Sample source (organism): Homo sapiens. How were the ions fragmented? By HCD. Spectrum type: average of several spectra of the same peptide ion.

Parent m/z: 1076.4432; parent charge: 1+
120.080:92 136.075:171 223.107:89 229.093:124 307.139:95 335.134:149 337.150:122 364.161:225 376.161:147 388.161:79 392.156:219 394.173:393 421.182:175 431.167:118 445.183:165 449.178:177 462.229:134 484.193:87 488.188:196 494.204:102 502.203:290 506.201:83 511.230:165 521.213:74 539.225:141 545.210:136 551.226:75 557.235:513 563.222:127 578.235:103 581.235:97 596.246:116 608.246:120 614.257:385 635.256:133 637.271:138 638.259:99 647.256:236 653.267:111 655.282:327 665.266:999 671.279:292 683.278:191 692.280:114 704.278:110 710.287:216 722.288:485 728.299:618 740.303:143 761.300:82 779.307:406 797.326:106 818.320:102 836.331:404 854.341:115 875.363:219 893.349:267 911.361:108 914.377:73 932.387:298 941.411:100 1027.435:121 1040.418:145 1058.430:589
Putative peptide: GSGFGGGYGGGGF
P(correct): 99%
Modifications: none
Monoisotopic mass: 1075.4359 Da
Explained intensity: 63%
Protein: Keratin, type II cytoskeletal 1 (KRT1, P04264)
Protein's organism: Homo sapiens
What each peak is:
ion	m/z
y2	223.107
y4	337.150
y5	394.173
y6	557.235
y7	614.257
y8	671.279
y9	728.299
y10	875.363
y11	932.387
b8	683.278
b9	740.303
b10	797.326
b11	854.341
b12	911.361
b6-H2O	445.183
b7-H2O	502.203
b8-H2O	665.266
b9-H2O	722.288
b10-H2O	779.307
b11-H2O	836.331
b12-H2O	893.349
a8	655.282
precursor-H2O	1058.430
int GGGG	229.093
int GGGY	335.134
immonium F	120.080
immonium Y	136.075